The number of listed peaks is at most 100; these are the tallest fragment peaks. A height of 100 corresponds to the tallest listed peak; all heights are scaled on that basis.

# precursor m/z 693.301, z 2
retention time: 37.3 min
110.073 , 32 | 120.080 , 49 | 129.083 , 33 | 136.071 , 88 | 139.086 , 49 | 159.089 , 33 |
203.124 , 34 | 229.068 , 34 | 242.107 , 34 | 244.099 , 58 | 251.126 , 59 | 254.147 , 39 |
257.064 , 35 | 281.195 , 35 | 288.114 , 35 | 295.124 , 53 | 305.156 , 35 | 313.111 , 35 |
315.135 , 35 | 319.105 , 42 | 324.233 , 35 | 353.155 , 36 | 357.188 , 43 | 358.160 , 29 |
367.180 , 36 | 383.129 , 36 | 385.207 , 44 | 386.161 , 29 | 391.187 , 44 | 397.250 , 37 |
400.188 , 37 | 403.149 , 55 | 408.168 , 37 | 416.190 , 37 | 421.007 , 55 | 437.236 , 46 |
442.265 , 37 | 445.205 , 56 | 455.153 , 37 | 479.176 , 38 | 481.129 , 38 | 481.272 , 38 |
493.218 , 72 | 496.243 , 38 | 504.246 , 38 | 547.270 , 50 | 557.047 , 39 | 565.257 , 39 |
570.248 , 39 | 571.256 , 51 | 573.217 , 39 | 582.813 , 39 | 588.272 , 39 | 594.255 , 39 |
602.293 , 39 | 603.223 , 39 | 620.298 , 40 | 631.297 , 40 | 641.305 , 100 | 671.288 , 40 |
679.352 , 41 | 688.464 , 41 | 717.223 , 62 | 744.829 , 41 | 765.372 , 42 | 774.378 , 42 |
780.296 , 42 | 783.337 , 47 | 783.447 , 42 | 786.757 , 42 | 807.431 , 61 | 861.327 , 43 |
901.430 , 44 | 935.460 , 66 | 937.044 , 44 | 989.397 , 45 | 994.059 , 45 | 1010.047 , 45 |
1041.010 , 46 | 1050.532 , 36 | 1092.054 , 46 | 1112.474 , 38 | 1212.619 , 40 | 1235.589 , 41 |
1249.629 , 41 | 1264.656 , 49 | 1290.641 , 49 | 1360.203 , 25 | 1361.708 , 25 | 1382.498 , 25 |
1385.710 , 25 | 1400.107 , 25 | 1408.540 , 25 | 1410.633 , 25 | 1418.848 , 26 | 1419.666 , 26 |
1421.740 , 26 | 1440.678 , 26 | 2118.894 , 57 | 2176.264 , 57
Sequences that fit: no confident match
Observed mass: 1384.587 Da

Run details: Biological source: Homo sapiens. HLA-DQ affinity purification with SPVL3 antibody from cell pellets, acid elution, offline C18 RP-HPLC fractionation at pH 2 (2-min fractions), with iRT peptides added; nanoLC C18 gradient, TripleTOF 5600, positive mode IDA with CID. Sample conditions: run type: fraction series; strain: IHW09023; material: HLA-homozygous B lymphoblastoid cells; medium: RPMI with 15% fetal bovine serum and sodium pyruvate; extract: HLA-DQ-bound peptides (SPVL3 antibody affinity eluate); fraction: RP-HPLC fraction 27. The experiment did not involve protease digestion of the sample. Acquired on TripleTOF 5600.